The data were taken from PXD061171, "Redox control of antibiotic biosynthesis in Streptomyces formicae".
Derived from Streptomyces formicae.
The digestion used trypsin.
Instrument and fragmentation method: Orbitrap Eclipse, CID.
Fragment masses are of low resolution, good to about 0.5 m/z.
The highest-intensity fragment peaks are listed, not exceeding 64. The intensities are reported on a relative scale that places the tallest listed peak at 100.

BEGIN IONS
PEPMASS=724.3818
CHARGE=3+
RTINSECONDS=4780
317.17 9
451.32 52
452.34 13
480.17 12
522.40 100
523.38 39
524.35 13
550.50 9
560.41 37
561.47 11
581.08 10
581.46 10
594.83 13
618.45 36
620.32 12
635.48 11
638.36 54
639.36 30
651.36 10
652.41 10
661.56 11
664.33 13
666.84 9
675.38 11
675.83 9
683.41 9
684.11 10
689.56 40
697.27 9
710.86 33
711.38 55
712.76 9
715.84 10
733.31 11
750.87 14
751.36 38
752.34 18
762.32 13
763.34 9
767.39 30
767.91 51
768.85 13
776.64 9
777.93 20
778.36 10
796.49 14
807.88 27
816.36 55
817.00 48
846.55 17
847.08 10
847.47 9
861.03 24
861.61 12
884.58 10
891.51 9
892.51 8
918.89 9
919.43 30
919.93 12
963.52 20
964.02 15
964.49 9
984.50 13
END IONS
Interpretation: [TMTpro]-VGVPAYEADDVIGTYAAR 0.90
Precursor mass error: +0.2 ppm
Bonds covered: 10 of 17
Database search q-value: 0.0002
From protein: 5'-3' exonuclease (KY5_1422, A0A291Q3U6)
Location: 111-128
Organism: Streptomyces formicae
Neutral mass: 2170.124 Da
Peaks accounted for: 317.17: y3, 480.17: y4, 560.41: b3, 561.47: b3 isotope, 581.46: y5, 620.32: y6-H2O, 638.36: y6, 639.36: y6 isotope, 661.56: b10++, 710.86: b11++, 751.36: y7, 752.34: y7 isotope, 767.39: b12++, 846.55: b14++, 884.58: y17++, 891.51: b6, 963.52: b16++